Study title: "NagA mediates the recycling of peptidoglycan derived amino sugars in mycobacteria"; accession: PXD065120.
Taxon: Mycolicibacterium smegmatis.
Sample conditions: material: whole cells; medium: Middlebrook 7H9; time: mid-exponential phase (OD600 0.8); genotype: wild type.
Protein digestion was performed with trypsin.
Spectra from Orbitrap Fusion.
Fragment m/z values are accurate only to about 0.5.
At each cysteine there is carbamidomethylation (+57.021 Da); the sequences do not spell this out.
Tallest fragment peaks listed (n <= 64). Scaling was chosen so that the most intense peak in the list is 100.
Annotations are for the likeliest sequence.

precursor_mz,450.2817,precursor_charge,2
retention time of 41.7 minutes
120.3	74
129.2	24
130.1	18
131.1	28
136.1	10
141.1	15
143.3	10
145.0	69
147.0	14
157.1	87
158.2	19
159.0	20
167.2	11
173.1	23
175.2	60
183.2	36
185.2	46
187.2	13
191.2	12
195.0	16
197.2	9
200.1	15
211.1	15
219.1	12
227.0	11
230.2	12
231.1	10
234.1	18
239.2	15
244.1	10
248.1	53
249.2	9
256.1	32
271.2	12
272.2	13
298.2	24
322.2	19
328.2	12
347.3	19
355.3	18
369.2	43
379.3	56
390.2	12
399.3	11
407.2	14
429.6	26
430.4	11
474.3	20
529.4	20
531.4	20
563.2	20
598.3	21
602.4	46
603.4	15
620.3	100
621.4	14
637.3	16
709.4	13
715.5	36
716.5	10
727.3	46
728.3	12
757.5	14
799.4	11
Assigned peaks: y1 147.0, a2 157.1, b2-H2O 167.2, b2 185.2, y2 248.1, b3 298.2, y3 347.3, b4 369.2, y5 531.4, y6 602.4, y6 iso1 603.4, y7 715.5, y7 iso1 716.5
First choice: SPLALAVTK (99%)
Modifications: none | Theoretical neutral mass: 898.5488 Da | Precursor mass error: +0.1 ppm | Matched intensity: 27% | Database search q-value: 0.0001 | Order taken from the database: S1-P2, L5-A6